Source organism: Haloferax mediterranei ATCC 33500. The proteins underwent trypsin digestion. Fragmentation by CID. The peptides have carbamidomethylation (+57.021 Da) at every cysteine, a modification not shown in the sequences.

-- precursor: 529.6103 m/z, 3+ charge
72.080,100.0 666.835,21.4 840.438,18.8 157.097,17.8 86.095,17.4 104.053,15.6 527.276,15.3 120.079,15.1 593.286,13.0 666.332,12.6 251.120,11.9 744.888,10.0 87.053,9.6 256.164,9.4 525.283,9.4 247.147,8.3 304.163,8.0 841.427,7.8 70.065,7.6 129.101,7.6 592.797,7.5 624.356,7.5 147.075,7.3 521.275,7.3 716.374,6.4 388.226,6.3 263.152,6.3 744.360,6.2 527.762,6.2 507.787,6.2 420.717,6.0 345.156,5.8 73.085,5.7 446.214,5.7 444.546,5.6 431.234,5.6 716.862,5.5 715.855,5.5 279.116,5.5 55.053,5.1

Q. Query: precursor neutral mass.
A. By the relation M = (m/z − 1.00728) × 3, M is 1585.809 Da.

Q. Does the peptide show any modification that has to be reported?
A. None to report.

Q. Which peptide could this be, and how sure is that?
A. VGVFMNVTDVHVNR, near certain

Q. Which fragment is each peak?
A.
* 72.08 = imm V
* 73.09 = imm V 13C
* 104.05 = imm M
* 120.08 = imm F
* 129.10 = a2
* 157.10 = b2
* 251.12 = internal FM-CO
* 256.16 = b3
* 263.15 = y4^2
* 279.12 = internal FM
* 304.16 = internal GVF
* 345.16 = internal MNV
* 388.23 = y3
* 420.72 = y7^2
* 525.28 = y4
* 527.28 = y9^2
* 592.80 = y10^2
* 624.36 = y5
* 666.33 = y11^2
* 715.86 = y12^2
* 840.44 = y7

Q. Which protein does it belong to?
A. Putative archaetidylserine decarboxylase proenzyme (psd, I3R0Y6), residues 76 to 89.

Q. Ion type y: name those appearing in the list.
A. y3, y4, y5, y7, y9, y10, y11 and y12.

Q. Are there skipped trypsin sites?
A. No missed sites.

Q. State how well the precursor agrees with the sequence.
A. Compared with the calculated m/z (529.6084), the error amounts to +3.5 ppm.